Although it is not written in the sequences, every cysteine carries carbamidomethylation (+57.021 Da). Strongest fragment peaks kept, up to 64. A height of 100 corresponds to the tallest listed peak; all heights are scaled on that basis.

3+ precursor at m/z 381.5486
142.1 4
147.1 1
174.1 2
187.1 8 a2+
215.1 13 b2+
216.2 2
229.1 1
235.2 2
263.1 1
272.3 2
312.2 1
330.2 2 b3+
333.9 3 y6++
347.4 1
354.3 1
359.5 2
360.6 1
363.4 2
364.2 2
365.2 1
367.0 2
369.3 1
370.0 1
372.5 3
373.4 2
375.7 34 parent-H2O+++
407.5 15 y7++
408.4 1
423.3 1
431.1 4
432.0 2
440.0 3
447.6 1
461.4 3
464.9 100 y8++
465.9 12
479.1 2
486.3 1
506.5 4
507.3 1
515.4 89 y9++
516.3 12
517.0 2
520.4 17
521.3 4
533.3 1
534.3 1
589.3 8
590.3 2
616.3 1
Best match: ITDFGLHALR
Reliability: 99%
Modified residues: none | Formula: C52H83N15O14 | Calculated mass: 1141.6244 Da | Intensity explained: 69% | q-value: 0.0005 | Observed mass: 1141.624 Da

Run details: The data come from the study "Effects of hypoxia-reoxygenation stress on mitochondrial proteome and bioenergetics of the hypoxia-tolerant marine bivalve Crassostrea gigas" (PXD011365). Origin (species): Magallana gigas. Experimental condition: material: gill mitochondria; extract: phosphoprotein-enriched mitochondrial proteins. Digestion: trypsin. Fragment m/z values are accurate only to about 0.5.